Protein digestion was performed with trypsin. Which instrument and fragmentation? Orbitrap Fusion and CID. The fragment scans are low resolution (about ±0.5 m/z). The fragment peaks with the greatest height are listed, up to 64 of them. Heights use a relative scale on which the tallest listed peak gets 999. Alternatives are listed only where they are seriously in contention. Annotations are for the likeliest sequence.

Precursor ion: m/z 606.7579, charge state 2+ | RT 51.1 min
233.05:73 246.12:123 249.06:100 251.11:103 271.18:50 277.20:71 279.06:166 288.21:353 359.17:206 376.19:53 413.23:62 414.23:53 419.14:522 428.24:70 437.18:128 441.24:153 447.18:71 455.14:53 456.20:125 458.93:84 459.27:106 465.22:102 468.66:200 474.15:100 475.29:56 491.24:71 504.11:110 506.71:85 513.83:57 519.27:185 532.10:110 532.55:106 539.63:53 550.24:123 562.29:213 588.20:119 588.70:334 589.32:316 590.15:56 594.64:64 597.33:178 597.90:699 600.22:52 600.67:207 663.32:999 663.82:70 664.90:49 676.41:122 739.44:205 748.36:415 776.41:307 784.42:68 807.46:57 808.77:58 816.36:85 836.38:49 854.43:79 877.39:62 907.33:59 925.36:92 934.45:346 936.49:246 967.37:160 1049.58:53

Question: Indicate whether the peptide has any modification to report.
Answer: None.

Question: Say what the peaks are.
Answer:
m/z 246.12: y2
m/z 475.29: y4
m/z 562.29: y5
m/z 748.36: y6
m/z 877.39: y7
m/z 934.45: y8
m/z 1049.58: y9
m/z 279.06: b2
m/z 465.22: b4
m/z 967.37: b8
m/z 447.18: b4-H2O
m/z 251.11: a2
m/z 437.18: a4
m/z 597.90: parent-H2O^2+

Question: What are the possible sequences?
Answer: YDGEWSNDVK
Match confidence: 99%